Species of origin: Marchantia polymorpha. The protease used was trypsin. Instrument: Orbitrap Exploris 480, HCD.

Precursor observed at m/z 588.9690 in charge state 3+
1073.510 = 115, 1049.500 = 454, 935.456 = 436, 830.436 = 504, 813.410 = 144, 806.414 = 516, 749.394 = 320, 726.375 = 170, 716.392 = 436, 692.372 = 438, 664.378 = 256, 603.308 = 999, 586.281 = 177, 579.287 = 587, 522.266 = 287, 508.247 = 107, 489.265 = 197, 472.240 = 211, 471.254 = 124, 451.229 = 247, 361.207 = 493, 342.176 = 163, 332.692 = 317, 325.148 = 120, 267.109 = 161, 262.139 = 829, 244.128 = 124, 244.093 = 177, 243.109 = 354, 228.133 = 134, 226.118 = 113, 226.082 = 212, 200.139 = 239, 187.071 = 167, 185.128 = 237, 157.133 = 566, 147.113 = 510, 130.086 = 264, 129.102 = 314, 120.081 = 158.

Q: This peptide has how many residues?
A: Its length is 17 residues.

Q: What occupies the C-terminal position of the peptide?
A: Residue: lysine (K).

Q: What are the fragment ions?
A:
- y1-H2O, 129.102
- y1-NH3, 130.086
- y1, 147.113
- a2, 157.133
- b2, 185.128
- internal GE, 187.071
- internal NL-CO, 200.139
- internal EN-H2O, 226.082
- b4++, 226.118
- internal NL, 228.133
- internal NQ, 243.109
- internal EN, 244.093
- y2-H2O, 244.128
- y2, 262.139
- internal EH, 267.109
- internal NLN, 342.176
- y3, 361.207
- b4, 451.229
- y4-H2O, 471.254
- y4-NH3, 472.240
- y4, 489.265
- b5, 522.266
- b6, 579.287
- y5-NH3, 586.281
- y5, 603.308
- a7, 664.378
- b7, 692.372
- y6, 716.392
- b8, 749.394
- b9, 806.414
- y7-NH3, 813.410
- y7, 830.436
- b10, 935.456
- b11, 1049.500

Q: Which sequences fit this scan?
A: ALEHAGLGGENLNQVDK (0.99)

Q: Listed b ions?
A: b2, b4, b5, b6, b7, b8, b9, b10 and b11.

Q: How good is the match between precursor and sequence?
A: The expected m/z is 588.9674, making the error +2.8 ppm.

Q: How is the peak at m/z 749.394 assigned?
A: The peak at m/z 749.394 is assigned to b8, which represents the first 8 residues (ALEHAGLG), charge 1+.

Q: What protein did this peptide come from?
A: 3-oxoacyl-[acyl-carrier-protein] synthase I, chloroplastic (AXG93_1200s1550, A0A176WKY2), residues 149 to 165.